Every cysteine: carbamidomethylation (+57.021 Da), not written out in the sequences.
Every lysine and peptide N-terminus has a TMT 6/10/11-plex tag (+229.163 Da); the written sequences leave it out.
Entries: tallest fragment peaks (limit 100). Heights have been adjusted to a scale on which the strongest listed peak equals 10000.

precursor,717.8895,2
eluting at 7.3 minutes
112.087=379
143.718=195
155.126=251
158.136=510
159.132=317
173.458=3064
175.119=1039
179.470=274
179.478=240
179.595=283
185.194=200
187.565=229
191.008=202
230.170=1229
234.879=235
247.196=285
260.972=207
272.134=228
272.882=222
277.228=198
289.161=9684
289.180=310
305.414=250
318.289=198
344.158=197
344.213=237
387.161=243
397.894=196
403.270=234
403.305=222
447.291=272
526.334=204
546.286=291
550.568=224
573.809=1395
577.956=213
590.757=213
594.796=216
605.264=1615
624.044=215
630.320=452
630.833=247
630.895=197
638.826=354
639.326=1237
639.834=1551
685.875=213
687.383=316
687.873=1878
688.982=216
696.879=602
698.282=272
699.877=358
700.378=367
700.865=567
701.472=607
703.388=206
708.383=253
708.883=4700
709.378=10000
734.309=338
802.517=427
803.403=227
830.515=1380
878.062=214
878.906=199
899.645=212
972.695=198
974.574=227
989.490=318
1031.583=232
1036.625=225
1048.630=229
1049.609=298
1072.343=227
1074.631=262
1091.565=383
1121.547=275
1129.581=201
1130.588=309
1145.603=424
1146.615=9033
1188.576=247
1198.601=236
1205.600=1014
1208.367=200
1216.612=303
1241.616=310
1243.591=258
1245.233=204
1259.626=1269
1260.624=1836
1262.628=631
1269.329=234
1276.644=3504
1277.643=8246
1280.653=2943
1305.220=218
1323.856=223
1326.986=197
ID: NKEGSGDGGR
Assignment confidence: firm, 99%
Modified residues: only the fixed ones; Elemental formula: C52[13C]8H101N17[15N]2O21; Theoretical neutral mass: 1433.7628 Da; Mass error: +1.1 ppm; Organism: Homo sapiens; Stretches of unproven order: G4-S5
Peak assignments: prec-NH3 2+ (709.378), y3 (289.161), b7 (1146.615), prec-H2O 2+ (708.883), y7 (605.264), b7 2+ (573.809), b3 (830.515), whole tag (230.170), y1 (175.119), b2 (701.472), a3 (802.517), y9 (1091.565), R-NH3 immonium (112.087), y8 (734.309), y9 2+ (546.286), b9 2+ (630.833), y4-NH3 (387.161), b1 (344.213), b6 (1031.583), y3-NH3 (272.134), b5 (974.574), b7-NH3 (1129.581)

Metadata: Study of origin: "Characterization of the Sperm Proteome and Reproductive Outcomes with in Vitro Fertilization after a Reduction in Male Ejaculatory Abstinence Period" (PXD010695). The sample analysed here came from Homo sapiens. The sample: material: sperm from semen; clinical group: normal. Digestion enzyme: trypsin. Mass spectrometer Orbitrap Fusion, fragmentation HCD.